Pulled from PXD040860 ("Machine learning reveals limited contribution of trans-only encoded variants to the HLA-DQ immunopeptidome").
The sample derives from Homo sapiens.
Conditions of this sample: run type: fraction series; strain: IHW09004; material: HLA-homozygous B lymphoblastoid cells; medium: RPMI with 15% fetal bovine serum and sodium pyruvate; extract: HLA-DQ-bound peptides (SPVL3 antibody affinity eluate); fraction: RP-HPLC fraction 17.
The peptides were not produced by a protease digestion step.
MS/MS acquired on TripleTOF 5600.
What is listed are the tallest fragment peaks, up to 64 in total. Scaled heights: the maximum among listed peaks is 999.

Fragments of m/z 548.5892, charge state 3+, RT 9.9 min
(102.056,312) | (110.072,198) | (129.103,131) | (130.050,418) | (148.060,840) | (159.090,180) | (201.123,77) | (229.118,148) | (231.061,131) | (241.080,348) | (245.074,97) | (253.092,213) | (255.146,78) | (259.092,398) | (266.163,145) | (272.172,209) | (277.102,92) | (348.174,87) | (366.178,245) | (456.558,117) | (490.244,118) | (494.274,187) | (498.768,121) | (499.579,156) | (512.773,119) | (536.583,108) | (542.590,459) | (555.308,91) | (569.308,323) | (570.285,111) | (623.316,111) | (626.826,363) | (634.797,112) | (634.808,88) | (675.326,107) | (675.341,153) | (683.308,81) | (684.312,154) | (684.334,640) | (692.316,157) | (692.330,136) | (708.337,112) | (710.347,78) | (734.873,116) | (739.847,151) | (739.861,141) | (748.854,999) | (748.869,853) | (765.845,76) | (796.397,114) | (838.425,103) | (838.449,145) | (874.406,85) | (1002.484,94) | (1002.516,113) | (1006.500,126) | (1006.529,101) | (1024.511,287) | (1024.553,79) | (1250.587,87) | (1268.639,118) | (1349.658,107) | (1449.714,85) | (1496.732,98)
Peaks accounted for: 102.056: imm(E), 110.072: imm(H), 130.050: y1-H2O+, 148.060: y1+, 159.090: imm(W), 201.123: a2+, 229.118: b2+, 231.061: internal-DD, 245.074: internal-DE, 253.092: internal-DH, 259.092: y2-H2O+, 266.163: internal-HK, 277.102: y2+, 348.174: b3-H2O+, 366.178: b3+, 494.274: b4+, 512.773: b8++, 542.590: precursor-H2O+++, 569.308: b9++, 623.316: b5+, 626.826: b10++, 675.326: b11-H2O++, 684.334: b11++, 692.330: b6-H2O+, 708.337: y11++, 710.347: b6+, 739.847: b12-H2O++, 748.854: b12++, 765.845: y12++, 838.449: b7+, 1006.500: b8-H2O+, 1024.511: b8+, 1349.658: b11-H2O+, 1496.732: b12+
Proposed peptide: IDHKESKWIDDEE [very high, 99%]
Modified residues: none; Chemical formula: C71H106N18O27; Calculated monoisotopic mass: 1642.7475 Da; Mass error: -1.0 ppm; Backbone bonds with an ion: 12 of 12; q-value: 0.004; Protein: Phosphatidylinositol 4-kinase type 2-beta (PI4K2B, Q8TCG2); Location: 323-335; Organism: Homo sapiens